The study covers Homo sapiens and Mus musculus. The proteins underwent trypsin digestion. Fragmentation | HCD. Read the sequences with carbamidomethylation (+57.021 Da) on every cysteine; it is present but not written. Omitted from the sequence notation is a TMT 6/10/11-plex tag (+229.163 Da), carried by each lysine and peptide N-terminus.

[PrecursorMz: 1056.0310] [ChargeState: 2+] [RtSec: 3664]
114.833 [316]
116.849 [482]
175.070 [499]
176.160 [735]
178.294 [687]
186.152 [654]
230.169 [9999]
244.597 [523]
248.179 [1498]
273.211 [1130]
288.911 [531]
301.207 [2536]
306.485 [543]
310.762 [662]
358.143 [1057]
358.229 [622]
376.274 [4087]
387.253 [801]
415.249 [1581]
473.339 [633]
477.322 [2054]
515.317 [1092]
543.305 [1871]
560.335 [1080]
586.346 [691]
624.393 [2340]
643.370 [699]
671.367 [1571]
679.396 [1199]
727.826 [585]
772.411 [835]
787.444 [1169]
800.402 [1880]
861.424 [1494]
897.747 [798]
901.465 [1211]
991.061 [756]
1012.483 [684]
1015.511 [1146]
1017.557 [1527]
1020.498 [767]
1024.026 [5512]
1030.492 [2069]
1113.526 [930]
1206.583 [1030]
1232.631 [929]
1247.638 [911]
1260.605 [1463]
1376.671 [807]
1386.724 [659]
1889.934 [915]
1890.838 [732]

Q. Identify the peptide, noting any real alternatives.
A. ANQQETEM[Oxidation]FYFTK
ID confidence: almost certain, 99%

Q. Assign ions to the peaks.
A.
230.169 → cleaved tag
1024.026 → precursor-CH4SO^2
376.274 → y1
301.207 → b1
624.393 → y3
1030.492 → b7
477.322 → y2
800.402 → b5
543.305 → b3
415.249 → b2
671.367 → b4
1017.557 → y6-CH4SO
1260.605 → b9-CH4SO
901.465 → b6
787.444 → y4
273.211 → a1
515.317 → a3
772.411 → a5
387.253 → a2
643.370 → a4
1012.483 → b7-H2O

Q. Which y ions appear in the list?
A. y1, y2, y3 and y4.

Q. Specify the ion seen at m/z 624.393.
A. m/z 624.393 is identified as y3, representing the last 3 residues (FTK), charge 1+.